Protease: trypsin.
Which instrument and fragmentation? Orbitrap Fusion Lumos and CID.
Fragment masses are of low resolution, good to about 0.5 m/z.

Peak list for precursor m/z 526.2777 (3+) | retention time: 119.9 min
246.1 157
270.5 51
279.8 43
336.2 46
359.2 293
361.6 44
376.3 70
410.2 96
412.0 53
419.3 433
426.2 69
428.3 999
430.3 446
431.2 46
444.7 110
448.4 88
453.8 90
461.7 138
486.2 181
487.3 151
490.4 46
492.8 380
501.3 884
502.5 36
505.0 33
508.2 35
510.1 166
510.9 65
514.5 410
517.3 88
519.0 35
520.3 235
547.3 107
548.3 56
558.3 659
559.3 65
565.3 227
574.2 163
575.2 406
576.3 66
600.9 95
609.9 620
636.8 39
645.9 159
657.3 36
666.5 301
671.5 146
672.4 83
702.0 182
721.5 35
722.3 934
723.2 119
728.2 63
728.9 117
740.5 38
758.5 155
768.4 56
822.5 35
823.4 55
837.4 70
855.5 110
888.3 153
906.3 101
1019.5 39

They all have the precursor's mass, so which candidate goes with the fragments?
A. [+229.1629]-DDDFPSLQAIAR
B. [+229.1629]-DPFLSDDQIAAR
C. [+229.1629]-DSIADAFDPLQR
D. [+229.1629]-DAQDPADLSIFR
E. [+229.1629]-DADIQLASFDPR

Choose A, [+229.1629]-DDDFPSLQAIAR. The counts of b and y ions that match are 14 for A, 6 for B, 0 for C, 1 for D and 0 for E.

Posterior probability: 0.99
Ions assigned: 246.1 = y2 +AR, 359.2 = y3 +I, 430.3 = y4 +A, 558.3 = y5 +Q, 279.8 = y5^2+, 671.5 = y6 +L, 336.2 = y6^2+, 758.5 = y7 +S, 855.5 = y8 +P, 428.3 = y8^2+, 575.2 = b3 +[+229.1629]-DDD, 722.3 = b4 +F, 410.2 = b5^2+ +P, 906.3 = b6 +S, 453.8 = b6^2+, 1019.5 = b7 +L, 574.2 = b8^2+ +Q, 609.9 = b9^2+ +A, 666.5 = b10^2+ +I, 702.0 = b11^2+ +A, 492.8 = y9-H2O^2+, 444.7 = b6-H2O^2+, 565.3 = b8-H2O^2+, 600.9 = b9-H2O^2+, 657.3 = b10-H2O^2+, 547.3 = a3, 520.3 = prec-H2O^3+, 431.2 = y4 M+1, 576.3 = b3 M+1, 672.4 = y6 M+1, 723.2 = b4 M+1